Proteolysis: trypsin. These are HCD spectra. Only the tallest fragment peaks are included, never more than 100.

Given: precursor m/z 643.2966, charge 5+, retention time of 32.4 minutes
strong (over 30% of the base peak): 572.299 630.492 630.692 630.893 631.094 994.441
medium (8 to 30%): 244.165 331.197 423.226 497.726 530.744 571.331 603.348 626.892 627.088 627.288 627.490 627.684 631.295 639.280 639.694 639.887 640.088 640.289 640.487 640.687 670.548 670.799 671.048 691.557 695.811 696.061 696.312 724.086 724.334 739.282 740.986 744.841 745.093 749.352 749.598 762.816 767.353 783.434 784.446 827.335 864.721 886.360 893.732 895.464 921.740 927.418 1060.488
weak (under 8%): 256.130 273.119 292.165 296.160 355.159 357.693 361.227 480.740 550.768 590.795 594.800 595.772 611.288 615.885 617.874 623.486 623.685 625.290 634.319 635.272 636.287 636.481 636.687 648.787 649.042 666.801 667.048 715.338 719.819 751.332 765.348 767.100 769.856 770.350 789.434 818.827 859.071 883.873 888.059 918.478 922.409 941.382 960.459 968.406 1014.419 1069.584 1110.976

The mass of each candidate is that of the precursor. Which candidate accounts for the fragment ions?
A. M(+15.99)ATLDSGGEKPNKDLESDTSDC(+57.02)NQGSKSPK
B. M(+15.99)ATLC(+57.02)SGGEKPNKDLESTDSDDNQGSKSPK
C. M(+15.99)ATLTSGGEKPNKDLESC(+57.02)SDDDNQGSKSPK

Choice C, M(+15.99)ATLTSGGEKPNKDLESC(+57.02)SDDDNQGSKSPK.

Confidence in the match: 0.99
Peak annotations:
m/z 244.165: y2
m/z 256.130: b3-CH4SO
m/z 273.119: internal QGS
m/z 331.197: y3
m/z 357.693: y7-NH3++
m/z 423.226: y8++
m/z 480.740: y9++
m/z 595.772: y11++
m/z 603.348: y6
m/z 630.492: precursor-CH4SO^5
m/z 630.692: precursor-CH4SO^5 M+1
m/z 630.893: precursor-CH4SO^5 M+2
m/z 631.094: precursor-CH4SO^5 M+3
m/z 639.280: y12++
m/z 639.694: precursor-H2O^5
m/z 639.887: precursor-NH3^5
m/z 640.088: precursor-NH3^5 M+1
m/z 640.289: precursor-NH3^5 M+2
m/z 640.487: precursor-NH3^5 M+3
m/z 715.338: b14-NH3++
m/z 740.986: y20+++
m/z 762.816: y14++
m/z 818.827: y15-NH3++
m/z 827.335: y15++
m/z 864.721: y24+++
m/z 883.873: y16++
m/z 893.732: y25+++
m/z 927.418: y26+++
m/z 941.382: y17++
m/z 960.459: y9
m/z 1060.488: b20-H2O++
m/z 1110.976: y20++